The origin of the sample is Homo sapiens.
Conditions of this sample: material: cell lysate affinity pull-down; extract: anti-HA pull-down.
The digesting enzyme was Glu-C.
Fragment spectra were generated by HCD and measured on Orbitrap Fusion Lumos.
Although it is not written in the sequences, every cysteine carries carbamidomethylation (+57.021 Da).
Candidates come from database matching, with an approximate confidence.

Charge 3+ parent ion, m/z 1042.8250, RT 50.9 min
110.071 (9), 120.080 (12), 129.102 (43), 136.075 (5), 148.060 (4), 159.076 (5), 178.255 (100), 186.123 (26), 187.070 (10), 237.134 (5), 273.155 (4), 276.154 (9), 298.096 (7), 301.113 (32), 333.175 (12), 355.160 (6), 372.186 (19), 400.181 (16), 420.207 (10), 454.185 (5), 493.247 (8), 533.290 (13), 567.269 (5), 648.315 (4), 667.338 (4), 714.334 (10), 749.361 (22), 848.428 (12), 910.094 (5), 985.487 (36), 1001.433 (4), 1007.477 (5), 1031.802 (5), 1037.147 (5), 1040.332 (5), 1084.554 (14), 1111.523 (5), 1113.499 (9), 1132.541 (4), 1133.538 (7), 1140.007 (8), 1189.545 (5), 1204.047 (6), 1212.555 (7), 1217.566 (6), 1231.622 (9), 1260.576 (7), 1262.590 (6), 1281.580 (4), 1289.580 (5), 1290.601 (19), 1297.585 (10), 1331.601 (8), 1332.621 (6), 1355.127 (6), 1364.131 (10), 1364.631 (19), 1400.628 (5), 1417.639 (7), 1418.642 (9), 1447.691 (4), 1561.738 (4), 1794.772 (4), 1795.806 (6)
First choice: GENVFGVCHIFASFNDTFVHVTDLSGKE
Posterior probability: 0.99
Runners-up: none close
Mass error: -0.7 ppm
Share of listed intensity explained: 67%
Bond coverage: 24 of 27
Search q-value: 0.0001
Taxon: Homo sapiens
Assignments: 985.487 = y9 | 301.113 = b3 | 186.123 = GK internal | 749.361 = y7 | 372.186 = a4 | 1290.601 = y23^2+ | 1364.631 = y24^2+ 13C | 400.181 = b4 | 1084.554 = y10 | 533.290 = y5 | 120.080 = Imm-F | 848.428 = y8 | 333.175 = y3 | 1297.585 = b23^2+ | 1364.131 = y24^2+ | 420.207 = y4 | 187.070 = b2 | 1113.499 = b10 | 1231.622 = y11 | 110.071 = Imm-H | 1418.642 = b13 | 276.154 = y2 | 493.247 = y9^2+ | 1140.007 = b20^2+ | 1331.601 = b12 | 298.096 = CH internal | 1417.639 = b26-NH3^2+ | 1212.555 = y21^2+ | 1260.576 = b11 | 1204.047 = y21-NH3^2+ | 1355.127 = y24-H2O^2+ | 454.185 = GVCH internal | 159.076 = a2 | 1037.147 = precursor-NH3^3+ | 1189.545 = b21^2+ | 1007.477 = y18^2+ | 237.134 = VH internal | 1400.628 = b13-H2O | 1281.580 = y23-H2O^2+ | 1794.772 = b16 | 273.155 = SGK internal | 1447.691 = y13 | 1132.541 = y20^2+ | 148.060 = y1 | 648.315 = y6 | 1561.738 = y14